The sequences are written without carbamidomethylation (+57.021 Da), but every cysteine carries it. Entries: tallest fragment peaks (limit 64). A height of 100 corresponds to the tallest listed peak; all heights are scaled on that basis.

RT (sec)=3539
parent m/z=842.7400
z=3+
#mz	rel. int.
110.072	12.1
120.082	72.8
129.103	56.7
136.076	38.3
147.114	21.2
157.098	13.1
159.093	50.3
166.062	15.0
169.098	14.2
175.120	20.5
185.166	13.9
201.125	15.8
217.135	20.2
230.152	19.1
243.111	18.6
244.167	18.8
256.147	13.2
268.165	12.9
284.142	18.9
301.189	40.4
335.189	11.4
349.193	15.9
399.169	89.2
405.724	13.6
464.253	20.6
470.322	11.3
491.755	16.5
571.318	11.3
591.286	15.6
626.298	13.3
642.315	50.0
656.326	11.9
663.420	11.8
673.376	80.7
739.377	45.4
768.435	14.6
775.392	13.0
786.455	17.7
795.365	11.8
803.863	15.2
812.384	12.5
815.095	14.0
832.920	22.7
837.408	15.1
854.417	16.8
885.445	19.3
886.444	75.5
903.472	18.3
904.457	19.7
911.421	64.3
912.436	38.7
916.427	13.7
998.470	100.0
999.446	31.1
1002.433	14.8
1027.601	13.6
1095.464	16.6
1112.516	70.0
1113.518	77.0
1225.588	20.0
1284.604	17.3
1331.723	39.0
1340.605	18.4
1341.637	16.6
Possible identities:
1) QALKEFGEPWDLNSGDGAFYGPK | firm
Molecular formula: C116H164N28O36
Precursor mass error: +4.7 ppm
Share of listed intensity explained: 63%
Cleavages seen: 12 of 22
Protein's organism: Homo sapiens
Measured neutral mass: 2525.198 Da
What each peak is: F immonium 120.082, y1-H2O 129.103, Y immonium 136.076, y1 147.114, W immonium 159.093, y2 244.167, int(PW-CO) 256.147, int(PW) 284.142, y3 301.189, int(PWD) 399.169, y4 464.253, b9-H2O²⁺ 491.755, int(PWDLN) 626.298, b11-H2O²⁺ 642.315, y7 739.377, y15-NH3²⁺ 803.863, y15²⁺ 812.384, y8 854.417, b8-H2O 885.445, b8-NH3 886.444, b8 903.472, y9 911.421, y10 998.470, y11-NH3 1095.464, y11 1112.516, b20²⁺ 1113.518, y12 1225.588, b11-NH3 1284.604, y13 1340.605

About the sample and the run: The analysed material came from Homo sapiens. Enzyme used for proteolysis: trypsin. MS/MS fragmentation: HCD.